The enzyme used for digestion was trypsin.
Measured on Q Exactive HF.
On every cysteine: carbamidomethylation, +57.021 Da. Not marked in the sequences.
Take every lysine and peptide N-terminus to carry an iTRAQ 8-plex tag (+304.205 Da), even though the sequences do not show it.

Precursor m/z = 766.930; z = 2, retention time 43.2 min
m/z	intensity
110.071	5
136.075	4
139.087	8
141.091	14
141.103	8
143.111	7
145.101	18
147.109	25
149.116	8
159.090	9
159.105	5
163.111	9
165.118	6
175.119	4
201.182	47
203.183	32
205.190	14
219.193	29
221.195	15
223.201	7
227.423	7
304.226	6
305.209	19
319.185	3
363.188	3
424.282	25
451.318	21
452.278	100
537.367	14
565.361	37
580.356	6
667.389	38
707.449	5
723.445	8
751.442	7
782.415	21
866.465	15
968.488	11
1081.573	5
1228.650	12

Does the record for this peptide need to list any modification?
Yes, namely deamidation on N4.

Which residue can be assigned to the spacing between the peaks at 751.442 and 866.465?
The spacing comes out at 115.023. That corresponds to asparagine (N) with deamidation, residue mass 115.027.

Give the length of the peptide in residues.
The peptide is 7 residues long.

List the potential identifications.
FIWN[Deamidated]SEK (prob. 99%)

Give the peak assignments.
ion	m/z
y1+	451.32
y2+	580.36
y3+	667.39
y4+	782.42
y5+	968.49
y6+	1081.57
b1+	452.28
b2+	565.36
b3+	751.44
b4+	866.47
a1+	424.28
a2+	537.37
a3+	723.45
immonium W	159.09
whole tag	305.21

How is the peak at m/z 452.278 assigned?
The peak at m/z 452.278 is the ion b1+, which here means the first residue (F), charge 1+.